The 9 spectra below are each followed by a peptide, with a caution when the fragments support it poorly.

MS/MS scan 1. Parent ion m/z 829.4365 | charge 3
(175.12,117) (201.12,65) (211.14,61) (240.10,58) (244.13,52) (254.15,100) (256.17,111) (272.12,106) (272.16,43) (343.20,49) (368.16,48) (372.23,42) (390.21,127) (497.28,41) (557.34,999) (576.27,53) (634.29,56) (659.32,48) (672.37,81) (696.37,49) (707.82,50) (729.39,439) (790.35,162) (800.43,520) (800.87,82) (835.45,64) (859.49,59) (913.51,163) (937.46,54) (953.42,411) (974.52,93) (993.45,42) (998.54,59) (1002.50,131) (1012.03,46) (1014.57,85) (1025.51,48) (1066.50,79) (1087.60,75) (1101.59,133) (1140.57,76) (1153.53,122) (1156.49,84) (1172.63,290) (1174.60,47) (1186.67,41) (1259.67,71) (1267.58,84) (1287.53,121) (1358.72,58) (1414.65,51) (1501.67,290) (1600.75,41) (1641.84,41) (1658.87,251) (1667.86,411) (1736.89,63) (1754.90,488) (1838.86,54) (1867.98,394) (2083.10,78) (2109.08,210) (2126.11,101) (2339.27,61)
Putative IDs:
* AALSK[+57.0215]LSPEM[+15.9949]VSANTLAGDPITAR (prob. 25%)
* AALSKLSPE[+57.0215]M[+15.9949]VSANTLAGDPITAR (prob. 10%)
* other (prob. 65%)
Peak assignments under the best match:
y1+: 175.12
int(ALS-H2O): 254.15
b3+: 256.17
int(ALS): 272.16
b4+: 343.20
y5+: 557.34
y6+: 672.37
y7+: 729.39
y8+: 800.43
y9+: 913.51
y10+: 1014.57
y22++: 1172.63
y20-H2O+: 2126.11

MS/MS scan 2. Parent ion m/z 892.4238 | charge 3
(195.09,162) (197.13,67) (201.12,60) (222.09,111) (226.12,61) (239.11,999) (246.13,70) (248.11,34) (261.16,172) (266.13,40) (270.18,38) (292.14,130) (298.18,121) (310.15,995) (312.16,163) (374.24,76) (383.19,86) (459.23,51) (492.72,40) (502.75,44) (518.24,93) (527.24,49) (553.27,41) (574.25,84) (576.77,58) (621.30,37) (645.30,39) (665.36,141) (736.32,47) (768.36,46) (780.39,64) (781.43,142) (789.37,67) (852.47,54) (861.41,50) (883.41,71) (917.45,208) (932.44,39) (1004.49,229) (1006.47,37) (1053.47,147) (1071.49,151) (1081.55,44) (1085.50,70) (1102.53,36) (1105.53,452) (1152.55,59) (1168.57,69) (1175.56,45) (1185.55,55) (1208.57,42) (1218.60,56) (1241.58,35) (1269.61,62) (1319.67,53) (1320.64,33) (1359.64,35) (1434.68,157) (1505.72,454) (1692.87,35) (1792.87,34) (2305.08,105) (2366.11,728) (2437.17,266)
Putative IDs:
* THAPVDFDTSVAS[+27.9949]TITSHDAGYINK (prob. 80%)
* THAPVDFDTSVAST[+27.9949]ITSHDAGYINK (prob. 5%)
Peak assignments under the best match:
int(PV): 197.13
b2+: 239.11
y2+: 261.16
b3-H2O+: 292.14
b3+: 310.15
int(PVD): 312.16
y3+: 374.24
int(APVD): 383.19
y8++: 459.23
b9++: 492.72
y9++: 502.75
b10-H2O++: 527.24
y10++: 553.27
int(PVDFD): 574.25
b11-H2O++: 576.77
b6+: 621.30
y6+: 665.36
b7+: 768.36
y7+: 780.39
y22+++: 789.37
b8+: 883.41
y8+: 917.45
y9+: 1004.49
b10-H2O+: 1053.47
b10+: 1071.49
y20++: 1085.50
y10+: 1105.53
y11+: 1218.60
b12+: 1241.58
y12+: 1319.67
y13+: 1434.68
y14+: 1505.72
y17+: 1792.87
y22+: 2366.11
y23+: 2437.17

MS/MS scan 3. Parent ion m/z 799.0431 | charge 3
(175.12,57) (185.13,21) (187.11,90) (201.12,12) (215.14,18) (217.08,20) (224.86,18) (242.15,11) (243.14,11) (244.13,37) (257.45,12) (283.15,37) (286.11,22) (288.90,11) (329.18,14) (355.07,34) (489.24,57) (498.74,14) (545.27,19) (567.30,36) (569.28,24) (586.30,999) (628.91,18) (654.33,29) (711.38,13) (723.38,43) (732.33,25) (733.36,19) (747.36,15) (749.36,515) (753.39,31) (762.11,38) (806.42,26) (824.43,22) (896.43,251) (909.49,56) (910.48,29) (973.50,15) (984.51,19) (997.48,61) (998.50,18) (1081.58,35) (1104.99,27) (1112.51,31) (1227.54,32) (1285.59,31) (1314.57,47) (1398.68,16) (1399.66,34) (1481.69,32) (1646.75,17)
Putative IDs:
* SVGATTHVGVTASS[+27.9949]DTFYPGQER (prob. 80%)
* SVGATTHVGVTAS[+27.9949]SDTFYPGQER (prob. 10%)
Peak assignments under the best match:
y1+: 175.12
b2+: 187.11
int(VT): 201.12
int(DT): 217.08
b3+: 244.13
int(VGAT): 329.18
y4+: 489.24
y5-NH3+: 569.28
y5+: 586.30
b7+: 654.33
y6-NH3+: 732.33
y6+: 749.36
b8+: 753.39
y7+: 896.43
b10+: 909.49
y8+: 997.48
b12+: 1081.58
y21++: 1104.99
y9+: 1112.51
y10+: 1227.54
y11+: 1314.57
b15+: 1398.68
b16-H2O+: 1481.69
b17+: 1646.75

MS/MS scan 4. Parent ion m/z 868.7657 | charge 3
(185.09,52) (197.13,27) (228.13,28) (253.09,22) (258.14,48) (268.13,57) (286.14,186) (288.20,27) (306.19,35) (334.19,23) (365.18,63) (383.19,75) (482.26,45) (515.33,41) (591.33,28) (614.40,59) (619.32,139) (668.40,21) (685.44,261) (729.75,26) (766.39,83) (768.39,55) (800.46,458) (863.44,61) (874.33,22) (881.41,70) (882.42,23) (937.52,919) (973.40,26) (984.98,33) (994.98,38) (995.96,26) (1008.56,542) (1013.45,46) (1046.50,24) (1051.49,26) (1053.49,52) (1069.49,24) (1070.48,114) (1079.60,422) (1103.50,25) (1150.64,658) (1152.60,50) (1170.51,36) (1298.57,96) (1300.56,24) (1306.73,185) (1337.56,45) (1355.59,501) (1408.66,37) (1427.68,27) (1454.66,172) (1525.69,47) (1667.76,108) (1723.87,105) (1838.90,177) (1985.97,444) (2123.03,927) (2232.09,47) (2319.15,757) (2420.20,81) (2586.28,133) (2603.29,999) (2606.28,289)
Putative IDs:
* [+27.9949]-GVTPVHFDSTNDGVAAAHDAVNLLR (prob. 80%)
* other (prob. 20%)
Peak assignments:
b2+: 185.09
int(PV): 197.13
int(NL): 228.13
int(HD): 253.09
a3+: 258.14
b3-H2O+: 268.13
b3+: 286.14
y2+: 288.20
int(PVH): 334.19
b4-H2O+: 365.18
b4+: 383.19
b5+: 482.26
y4+: 515.33
a6+: 591.33
y5+: 614.40
b6+: 619.32
y6+: 685.44
b7+: 766.39
y7+: 800.46
y8+: 937.52
y19-NH3++: 984.98
y9+: 1008.56
b10-H2O+: 1051.49
b10+: 1069.49
y10+: 1079.60
y11+: 1150.64
b12+: 1298.57
y13+: 1306.73
b13+: 1355.59
b14+: 1454.66
b15+: 1525.69
b17+: 1667.76
y17+: 1723.87
y18+: 1838.90
y19+: 1985.97
y20+: 2123.03
y22+: 2319.15
y23+: 2420.20

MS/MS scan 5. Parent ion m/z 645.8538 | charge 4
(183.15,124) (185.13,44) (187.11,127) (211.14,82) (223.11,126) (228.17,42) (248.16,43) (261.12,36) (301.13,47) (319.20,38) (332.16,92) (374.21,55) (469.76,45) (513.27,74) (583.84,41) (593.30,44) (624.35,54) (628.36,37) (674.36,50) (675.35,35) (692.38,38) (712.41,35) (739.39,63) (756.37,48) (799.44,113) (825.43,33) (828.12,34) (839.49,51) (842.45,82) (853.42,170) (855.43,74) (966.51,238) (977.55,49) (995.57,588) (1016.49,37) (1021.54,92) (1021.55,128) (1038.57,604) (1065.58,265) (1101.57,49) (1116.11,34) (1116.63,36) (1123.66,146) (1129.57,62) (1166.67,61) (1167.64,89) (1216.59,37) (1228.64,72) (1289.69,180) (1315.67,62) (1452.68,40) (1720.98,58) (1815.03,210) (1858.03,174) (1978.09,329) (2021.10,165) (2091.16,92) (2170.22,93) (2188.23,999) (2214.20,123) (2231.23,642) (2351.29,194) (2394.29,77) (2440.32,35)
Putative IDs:
* VSYPIYHIDNIVK[+43.0058]PVSKAGHATK (prob. 80%)
* VSYPIYHIDNIVKPVSK[+43.0058]AGHATK (prob. 5%)
* other (prob. 15%)
Peak assignments under the best match:
b2+: 187.11
y2+: 248.16
y3+: 319.20
b3-H2O+: 332.16
int(YPI): 374.21
y5+: 513.27
y11++: 583.84
int(PIYHI): 624.35
y18+++: 674.36
y7+: 712.41
y8+: 799.44
y10-H2O+: 977.55
y10+: 995.57
y20++: 1116.11
y11+: 1166.67
b11+: 1315.67
y16+: 1720.98
y17+: 1858.03
y18+: 2021.10
y20-NH3+: 2214.20
y20+: 2231.23
y21+: 2394.29

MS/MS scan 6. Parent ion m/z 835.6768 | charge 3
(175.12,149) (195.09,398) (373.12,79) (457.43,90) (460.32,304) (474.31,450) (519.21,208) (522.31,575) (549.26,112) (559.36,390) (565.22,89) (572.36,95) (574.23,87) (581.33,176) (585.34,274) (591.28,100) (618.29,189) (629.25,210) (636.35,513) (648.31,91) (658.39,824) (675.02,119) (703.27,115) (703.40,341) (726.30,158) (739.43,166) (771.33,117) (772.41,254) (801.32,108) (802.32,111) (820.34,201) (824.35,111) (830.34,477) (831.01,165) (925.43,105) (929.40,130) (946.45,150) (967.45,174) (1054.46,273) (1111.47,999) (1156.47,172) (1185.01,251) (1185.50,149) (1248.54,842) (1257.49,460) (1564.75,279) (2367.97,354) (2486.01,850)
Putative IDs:
* HGS[+27.9949]GSGHSSSYGQHGSGSGWSSSSGR (prob. 20%)
* HGSGS[+27.9949]GHSSSYGQHGSGSGWSSSSGR (prob. 15%)
* other (prob. 65%)
Peak assignments under the best match:
y1+: 175.12
b2+: 195.09
b12++: 565.22
b13++: 629.25
b15++: 726.30
y19++: 929.40
y11+: 1054.46
y12+: 1111.47
y13+: 1248.54
b13+: 1257.49
y25+: 2367.97

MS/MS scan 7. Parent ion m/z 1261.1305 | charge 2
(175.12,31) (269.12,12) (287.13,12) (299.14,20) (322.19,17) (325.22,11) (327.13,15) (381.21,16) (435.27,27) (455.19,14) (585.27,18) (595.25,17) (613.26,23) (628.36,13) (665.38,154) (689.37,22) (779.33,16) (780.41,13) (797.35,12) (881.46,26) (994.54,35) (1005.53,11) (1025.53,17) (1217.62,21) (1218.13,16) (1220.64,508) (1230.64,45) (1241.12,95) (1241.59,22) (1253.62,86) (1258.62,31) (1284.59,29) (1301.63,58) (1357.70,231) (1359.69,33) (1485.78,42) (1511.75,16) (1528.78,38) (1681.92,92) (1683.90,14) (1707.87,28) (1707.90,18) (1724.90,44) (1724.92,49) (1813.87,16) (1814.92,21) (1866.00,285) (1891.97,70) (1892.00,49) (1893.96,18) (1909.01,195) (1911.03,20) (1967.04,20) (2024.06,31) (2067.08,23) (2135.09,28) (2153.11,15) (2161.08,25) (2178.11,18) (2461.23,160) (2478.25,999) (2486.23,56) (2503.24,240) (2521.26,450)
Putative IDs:
* YYQGTPSPVK[+43.0058]HPELTDMVIFR (prob. 80%)
* other (prob. 20%)
Peak assignments:
y1+: 175.12
int(QGT-H2O): 269.12
int(QGT): 287.13
a2+: 299.14
y2+: 322.19
b2+: 327.13
int(PSPV): 381.21
y3+: 435.27
b3+: 455.19
a5+: 585.27
b5-H2O+: 595.25
b5+: 613.26
y5+: 665.38
int(PSPVK[+43.0058]H): 689.37
b7-H2O+: 779.33
y6+: 780.41
b7+: 797.35
y7+: 881.46
y8+: 994.54
y17++: 1005.53
y18-NH3++: 1025.53
y10+: 1220.64
b11-NH3+: 1284.59
b11+: 1301.63
y11+: 1357.70
y12+: 1528.78
y14-NH3+: 1707.90
y14+: 1724.92
y16-NH3+: 1891.97
y16+: 1909.01
y18+: 2067.08
y19-NH3+: 2178.11
precursor+: 2521.26

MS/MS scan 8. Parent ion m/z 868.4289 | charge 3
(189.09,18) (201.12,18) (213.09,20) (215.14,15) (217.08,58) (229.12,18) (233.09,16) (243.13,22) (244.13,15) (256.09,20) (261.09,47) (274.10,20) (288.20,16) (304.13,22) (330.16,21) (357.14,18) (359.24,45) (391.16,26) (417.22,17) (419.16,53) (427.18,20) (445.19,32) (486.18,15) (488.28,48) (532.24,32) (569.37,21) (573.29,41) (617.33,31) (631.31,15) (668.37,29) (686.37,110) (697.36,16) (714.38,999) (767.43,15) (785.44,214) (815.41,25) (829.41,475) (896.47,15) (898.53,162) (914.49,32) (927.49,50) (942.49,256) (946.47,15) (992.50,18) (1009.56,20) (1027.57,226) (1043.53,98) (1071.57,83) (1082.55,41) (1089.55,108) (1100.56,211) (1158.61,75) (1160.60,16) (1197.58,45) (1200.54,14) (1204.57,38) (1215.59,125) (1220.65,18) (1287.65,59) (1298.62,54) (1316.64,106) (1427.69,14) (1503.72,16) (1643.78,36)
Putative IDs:
* TDLDKLVIEMETN[+0.9840]GTIDPEEAIR (prob. 99%)
Intensity explained: 85%
Backbone bonds with an ion: 20 of 22
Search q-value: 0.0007
Residues the ladder does not order: T1-D2, I22-R23
Peak assignments:
a2+: 189.09
int(DL-CO): 201.12
int(DP): 213.09
int(TI): 215.14
b2+: 217.08
int(DL): 229.12
int(EM-CO): 233.09
int(IE): 243.13
int(DK): 244.13
int(TN[+0.9840]G-H2O): 256.09
int(EM): 261.09
int(TN[+0.9840]G): 274.10
y2+: 288.20
b3+: 330.16
y3+: 359.24
b4-H2O+: 427.18
b4+: 445.19
y4+: 488.28
b5+: 573.29
y5+: 617.33
b6-H2O+: 668.37
b6+: 686.37
y6+: 714.38
b7-H2O+: 767.43
b7+: 785.44
y7+: 829.41
b8+: 898.53
y8+: 942.49
b9-H2O+: 1009.56
b9+: 1027.57
y9+: 1043.53
y10-H2O+: 1082.55
y10+: 1100.56
b10+: 1158.61
y11-H2O+: 1197.58
y11+: 1215.59
b11+: 1287.65
y12-H2O+: 1298.62
y12+: 1316.64
b13+: 1503.72
b15-H2O+: 1643.78

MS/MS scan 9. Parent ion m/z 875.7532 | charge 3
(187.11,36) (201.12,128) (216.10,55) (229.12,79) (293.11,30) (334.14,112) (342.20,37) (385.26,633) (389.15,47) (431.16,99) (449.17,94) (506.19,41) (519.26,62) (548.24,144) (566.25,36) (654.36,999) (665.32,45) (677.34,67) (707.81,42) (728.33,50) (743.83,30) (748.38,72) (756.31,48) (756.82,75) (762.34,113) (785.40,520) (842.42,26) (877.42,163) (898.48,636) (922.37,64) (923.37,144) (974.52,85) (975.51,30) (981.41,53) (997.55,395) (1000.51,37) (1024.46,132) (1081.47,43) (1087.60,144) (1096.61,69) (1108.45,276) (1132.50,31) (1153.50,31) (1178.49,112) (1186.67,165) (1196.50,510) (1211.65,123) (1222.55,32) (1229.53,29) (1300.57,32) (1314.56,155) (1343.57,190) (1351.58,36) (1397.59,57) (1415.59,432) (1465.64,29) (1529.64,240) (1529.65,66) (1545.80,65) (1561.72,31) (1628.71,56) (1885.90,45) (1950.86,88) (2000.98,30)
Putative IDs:
* [+43.0058]-ATPHINAEM[+15.9949]GDFADVVLMPGDPLR (prob. 60%)
* other (prob. 40%)
Peak assignments:
b2+: 216.10
int(DFA): 334.14
y3+: 385.26
int(DFAD): 449.17
y6+: 654.36
b6+: 677.34
b13++: 707.81
b7+: 748.38
b14-H2O++: 756.31
y7+: 785.40
b8+: 877.42
y8+: 898.48
y9+: 997.55
b9+: 1024.46
b10+: 1081.47
y10+: 1096.61
b11-CH4SO+: 1132.50
b11-H2O+: 1178.49
b11+: 1196.50
y11+: 1211.65
b12+: 1343.57
b13-NH3+: 1397.59
b14-CH4SO+: 1465.64
b14+: 1529.64
b15+: 1628.71

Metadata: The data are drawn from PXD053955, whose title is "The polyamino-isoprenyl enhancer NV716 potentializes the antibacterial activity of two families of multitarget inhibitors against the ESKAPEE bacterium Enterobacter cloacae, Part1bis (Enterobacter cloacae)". Species: Enterobacter cloacae. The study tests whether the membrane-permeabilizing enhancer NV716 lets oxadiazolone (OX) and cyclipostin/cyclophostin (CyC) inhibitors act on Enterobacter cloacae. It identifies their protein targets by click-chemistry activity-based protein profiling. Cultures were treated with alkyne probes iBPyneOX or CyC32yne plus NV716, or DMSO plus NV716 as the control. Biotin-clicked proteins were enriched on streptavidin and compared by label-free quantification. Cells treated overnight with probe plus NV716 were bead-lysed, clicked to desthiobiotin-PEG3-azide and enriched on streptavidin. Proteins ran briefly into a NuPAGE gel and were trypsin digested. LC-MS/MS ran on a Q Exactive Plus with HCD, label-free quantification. Digest: trypsin. Acquired on Q Exactive Plus. Fragments with a clear isotope pattern were recalculated as singly charged ions.